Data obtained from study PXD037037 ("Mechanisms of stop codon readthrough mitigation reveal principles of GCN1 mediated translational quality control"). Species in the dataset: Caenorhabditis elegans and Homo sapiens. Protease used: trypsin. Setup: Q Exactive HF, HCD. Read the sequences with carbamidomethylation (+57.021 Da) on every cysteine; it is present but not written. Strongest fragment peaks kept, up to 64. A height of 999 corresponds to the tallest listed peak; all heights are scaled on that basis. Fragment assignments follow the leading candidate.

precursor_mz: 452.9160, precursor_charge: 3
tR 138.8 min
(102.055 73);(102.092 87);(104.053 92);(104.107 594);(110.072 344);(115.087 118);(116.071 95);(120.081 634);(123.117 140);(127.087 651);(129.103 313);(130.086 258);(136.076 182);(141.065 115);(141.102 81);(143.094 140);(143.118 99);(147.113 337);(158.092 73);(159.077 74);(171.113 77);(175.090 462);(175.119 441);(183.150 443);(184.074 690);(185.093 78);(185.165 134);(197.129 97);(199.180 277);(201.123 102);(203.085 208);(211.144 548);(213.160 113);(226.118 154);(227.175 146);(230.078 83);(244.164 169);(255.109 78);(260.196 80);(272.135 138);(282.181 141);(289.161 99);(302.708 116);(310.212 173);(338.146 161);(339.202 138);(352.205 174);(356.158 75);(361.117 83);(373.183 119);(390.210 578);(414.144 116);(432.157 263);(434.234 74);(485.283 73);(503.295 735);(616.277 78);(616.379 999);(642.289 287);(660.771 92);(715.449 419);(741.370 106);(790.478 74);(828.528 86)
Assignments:
ion	m/z
y1	175.119
y2	289.161
y3	390.210
y4	503.295
y5	616.379
y6	715.449
y7	828.528
b2	203.085
b5	432.157
b7	642.289
b8	741.370
y1-NH3	158.092
y2-NH3	272.135
y3-NH3	373.183
y4-H2O	485.283
b5-H2O	414.144
a2	175.090
internal GGD	230.078
internal PLV	310.212
internal MGGD	361.117
immonium M	104.053
Best match: AMGGDPLVLLTNR
How sure: 99%
PTMs: none
Molecular formula: C58H101N17O18S
Monoisotopic mass: 1355.7231 Da
Error: +2.2 ppm
Intensity explained: 39%
Bond coverage: 9 of 12
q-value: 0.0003
Measured neutral mass: 1355.726 Da
Order taken from the database: A1-M2, G3-D5